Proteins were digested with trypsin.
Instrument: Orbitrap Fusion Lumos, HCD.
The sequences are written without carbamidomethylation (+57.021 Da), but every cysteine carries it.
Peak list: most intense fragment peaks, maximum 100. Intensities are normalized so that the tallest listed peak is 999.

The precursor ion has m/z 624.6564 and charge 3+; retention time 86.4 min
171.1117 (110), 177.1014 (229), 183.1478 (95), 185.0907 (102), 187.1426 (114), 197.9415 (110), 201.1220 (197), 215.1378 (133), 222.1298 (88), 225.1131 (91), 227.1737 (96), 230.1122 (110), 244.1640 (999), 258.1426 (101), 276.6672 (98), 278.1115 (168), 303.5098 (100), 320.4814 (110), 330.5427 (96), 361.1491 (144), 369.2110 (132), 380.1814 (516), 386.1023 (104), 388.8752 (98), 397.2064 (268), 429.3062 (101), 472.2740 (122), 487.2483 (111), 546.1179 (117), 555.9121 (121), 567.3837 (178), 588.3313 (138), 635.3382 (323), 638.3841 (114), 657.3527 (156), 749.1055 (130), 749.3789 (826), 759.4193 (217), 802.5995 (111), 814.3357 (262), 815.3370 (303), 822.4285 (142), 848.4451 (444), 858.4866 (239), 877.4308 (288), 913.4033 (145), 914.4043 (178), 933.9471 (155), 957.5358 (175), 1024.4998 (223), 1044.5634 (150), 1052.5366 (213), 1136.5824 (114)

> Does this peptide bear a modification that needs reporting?
No reportable modification.

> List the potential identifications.
ITGQSLGYGFVNYIDPK
Estimated confidence: 99%

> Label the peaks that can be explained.
187.14  a2
215.14  b2
244.16  y2
258.14  int. SLG
278.11  int. GYG
472.27  y4
487.25  b5
635.34  y5
657.35  b7
749.38  y6
848.45  y7
877.43  b9
1024.50  b10
1052.54  y9

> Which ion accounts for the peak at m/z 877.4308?
m/z 877.4308 = b9; the first 9 residues (ITGQSLGYG), charge 1+.

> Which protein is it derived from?
ELAV-like protein 4 (ELAVL4, P26378), residues 87 to 103; the same sequence is also encoded elsewhere (other genes: 1).